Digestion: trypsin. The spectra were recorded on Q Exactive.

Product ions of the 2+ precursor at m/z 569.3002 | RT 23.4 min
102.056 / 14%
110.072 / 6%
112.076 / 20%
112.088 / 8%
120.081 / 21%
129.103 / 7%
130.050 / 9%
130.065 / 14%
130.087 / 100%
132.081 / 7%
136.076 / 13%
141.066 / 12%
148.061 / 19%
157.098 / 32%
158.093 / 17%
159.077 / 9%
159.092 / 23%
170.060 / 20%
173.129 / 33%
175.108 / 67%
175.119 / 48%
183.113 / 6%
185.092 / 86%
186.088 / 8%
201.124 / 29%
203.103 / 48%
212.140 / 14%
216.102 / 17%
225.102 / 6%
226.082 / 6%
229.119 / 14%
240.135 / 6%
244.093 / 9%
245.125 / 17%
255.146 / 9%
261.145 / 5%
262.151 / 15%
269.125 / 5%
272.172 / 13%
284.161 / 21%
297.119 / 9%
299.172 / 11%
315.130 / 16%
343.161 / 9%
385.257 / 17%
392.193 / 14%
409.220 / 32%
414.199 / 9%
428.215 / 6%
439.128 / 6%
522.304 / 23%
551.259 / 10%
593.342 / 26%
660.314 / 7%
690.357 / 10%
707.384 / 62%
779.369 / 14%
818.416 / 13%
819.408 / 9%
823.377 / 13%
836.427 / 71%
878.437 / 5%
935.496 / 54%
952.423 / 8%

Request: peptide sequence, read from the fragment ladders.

Since the precursor at m/z 569.3002 has charge 2+, its neutral mass is 1136.586 Da.

Start at 19.018 (water plus a proton) and follow the y series from the C-terminus:
y1 175.119: +156.101 = R
y2 262.151: +87.032 = S
y3 409.220: +147.069 = F
y4 522.304: +113.084 = L/I
y5 593.342: +71.038 = A
y6 707.384: +114.042 = N
y7 836.427: +129.043 = E
y8 935.496: +99.069 = V
Subtracting the last y ion from MH+: 202.10 = possibly A + M, or T + T (order not shown)

From these steps alone: [gap 202.10]VENALFSR. Read L as L or I.

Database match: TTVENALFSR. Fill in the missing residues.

The gap of 202.10 is TT, calculated 202.095.
Peptide mass: 1136.583 Da (calculated).

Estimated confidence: high
Annotated peaks: 102.056 -> immonium E, 112.088 -> immonium R-17, 120.081 -> immonium F, 158.093 -> y1-17, 173.129 -> int(TV-28), 175.108 -> a2, 175.119 -> y1, 183.113 -> int(TV-18), 185.092 -> b2-18, 186.088 -> int(NA), 201.124 -> int(TV), 203.103 -> b2, 226.082 -> int(EN-18), 229.119 -> int(VE), 244.093 -> int(EN), 245.125 -> y2-17, 262.151 -> y2, 284.161 -> b3-18, 297.119 -> int(ENA-18), 299.172 -> int(NAL), 315.130 -> int(ENA), 343.161 -> int(VEN), 392.193 -> y3-17, 409.220 -> y3, 414.199 -> int(VENA), 428.215 -> int(ENAL), 522.304 -> y4, 593.342 -> y5, 690.357 -> y6-17, 707.384 -> y6, 818.416 -> y7-18, 819.408 -> y7-17, 836.427 -> y7, 935.496 -> y8